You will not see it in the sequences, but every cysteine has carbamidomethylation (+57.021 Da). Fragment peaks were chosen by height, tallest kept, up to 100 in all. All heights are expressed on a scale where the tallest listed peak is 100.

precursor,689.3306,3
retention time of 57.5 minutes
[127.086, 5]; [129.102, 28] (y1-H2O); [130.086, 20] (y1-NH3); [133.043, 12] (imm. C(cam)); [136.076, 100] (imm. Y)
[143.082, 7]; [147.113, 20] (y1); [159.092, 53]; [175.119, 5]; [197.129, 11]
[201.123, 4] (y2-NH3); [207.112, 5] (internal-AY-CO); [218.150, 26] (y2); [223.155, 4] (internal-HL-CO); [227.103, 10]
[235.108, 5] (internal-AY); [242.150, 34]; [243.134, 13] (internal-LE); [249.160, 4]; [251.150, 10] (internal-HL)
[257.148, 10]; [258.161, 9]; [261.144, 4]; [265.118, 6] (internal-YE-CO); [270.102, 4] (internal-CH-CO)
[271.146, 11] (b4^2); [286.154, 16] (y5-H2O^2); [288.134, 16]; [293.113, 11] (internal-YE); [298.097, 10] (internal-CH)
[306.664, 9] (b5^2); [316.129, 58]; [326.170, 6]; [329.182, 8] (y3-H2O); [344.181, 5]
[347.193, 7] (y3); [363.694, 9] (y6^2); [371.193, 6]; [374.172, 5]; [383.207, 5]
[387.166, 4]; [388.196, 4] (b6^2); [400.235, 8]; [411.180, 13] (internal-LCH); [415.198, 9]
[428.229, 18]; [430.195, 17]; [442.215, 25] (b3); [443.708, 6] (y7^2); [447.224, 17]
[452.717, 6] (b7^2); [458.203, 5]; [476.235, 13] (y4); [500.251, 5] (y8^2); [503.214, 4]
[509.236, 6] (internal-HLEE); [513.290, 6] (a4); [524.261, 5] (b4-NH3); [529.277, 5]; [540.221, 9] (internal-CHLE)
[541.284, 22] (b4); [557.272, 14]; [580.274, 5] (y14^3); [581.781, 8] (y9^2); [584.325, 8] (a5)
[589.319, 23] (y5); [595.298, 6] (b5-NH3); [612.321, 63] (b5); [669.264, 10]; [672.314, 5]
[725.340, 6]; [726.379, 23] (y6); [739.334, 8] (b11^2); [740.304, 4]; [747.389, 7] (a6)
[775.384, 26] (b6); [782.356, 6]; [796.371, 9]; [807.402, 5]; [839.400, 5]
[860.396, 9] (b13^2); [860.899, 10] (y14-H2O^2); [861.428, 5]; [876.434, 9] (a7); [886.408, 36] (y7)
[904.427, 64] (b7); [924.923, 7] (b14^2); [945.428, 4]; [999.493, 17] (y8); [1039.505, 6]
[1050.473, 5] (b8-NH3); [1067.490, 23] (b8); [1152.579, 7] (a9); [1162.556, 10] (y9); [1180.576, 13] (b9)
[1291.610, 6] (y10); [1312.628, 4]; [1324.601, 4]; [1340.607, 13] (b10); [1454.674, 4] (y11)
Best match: (carb)-RQNVAYEYLCHLEEAK
Estimated confidence: 99%
Mods: carbamylation on the N-terminus
Chemical formula: C89H136N26O29S
Calculated monoisotopic mass: 2064.9687 Da
Mass error: +0.6 ppm
Cleavages seen: 14 of 15
Protein: Ras GTPase-activating-like protein IQGAP1 (IQGAP1, P46940)
Position in protein: 36-51
Species: Homo sapiens
Order not shown by the fragments: R1-Q2

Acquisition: Species: Homo sapiens. Digestion enzyme: trypsin. The method of fragmentation was HCD.